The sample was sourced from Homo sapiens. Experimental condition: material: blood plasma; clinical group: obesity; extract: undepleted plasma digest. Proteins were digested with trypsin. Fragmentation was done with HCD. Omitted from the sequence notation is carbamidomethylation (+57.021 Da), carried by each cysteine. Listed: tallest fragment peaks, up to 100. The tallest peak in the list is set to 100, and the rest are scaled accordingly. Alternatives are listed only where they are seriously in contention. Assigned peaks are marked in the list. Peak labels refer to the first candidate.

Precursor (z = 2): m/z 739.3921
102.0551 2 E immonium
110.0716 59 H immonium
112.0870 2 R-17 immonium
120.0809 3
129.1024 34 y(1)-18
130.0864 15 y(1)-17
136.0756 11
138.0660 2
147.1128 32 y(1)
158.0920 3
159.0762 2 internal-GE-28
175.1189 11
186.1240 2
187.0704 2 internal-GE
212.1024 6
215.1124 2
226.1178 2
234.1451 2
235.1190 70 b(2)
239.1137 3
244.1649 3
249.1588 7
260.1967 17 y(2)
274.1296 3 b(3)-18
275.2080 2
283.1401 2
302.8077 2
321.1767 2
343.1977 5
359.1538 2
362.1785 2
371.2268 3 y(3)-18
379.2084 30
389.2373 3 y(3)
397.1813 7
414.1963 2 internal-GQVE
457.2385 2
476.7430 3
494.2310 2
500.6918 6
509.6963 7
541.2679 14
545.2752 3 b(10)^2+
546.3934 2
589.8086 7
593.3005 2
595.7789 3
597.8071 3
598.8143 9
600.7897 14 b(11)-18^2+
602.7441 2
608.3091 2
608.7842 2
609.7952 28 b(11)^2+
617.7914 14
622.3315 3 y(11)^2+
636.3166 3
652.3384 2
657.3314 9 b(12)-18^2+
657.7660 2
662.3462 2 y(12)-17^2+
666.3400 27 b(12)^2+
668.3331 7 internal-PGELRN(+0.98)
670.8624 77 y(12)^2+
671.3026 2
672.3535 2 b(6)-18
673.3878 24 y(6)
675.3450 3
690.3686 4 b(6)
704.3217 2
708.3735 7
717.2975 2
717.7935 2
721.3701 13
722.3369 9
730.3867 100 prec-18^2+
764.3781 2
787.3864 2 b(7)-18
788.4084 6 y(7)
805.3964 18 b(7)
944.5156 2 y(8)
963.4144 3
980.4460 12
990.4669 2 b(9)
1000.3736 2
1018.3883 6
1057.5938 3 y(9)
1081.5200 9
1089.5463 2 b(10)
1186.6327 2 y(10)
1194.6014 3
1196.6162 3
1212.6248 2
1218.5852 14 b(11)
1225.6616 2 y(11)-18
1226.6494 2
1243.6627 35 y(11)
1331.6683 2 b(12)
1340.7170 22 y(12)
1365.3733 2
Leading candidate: HPGELRN(+0.98)GQVEIK - 0.99
Modifications: deamidation on N7 | Calculated monoisotopic mass: 1476.7685 Da | Explained intensity: 70% | Bonds covered: 11 of 12 | Precursor neutral mass: 1476.770 Da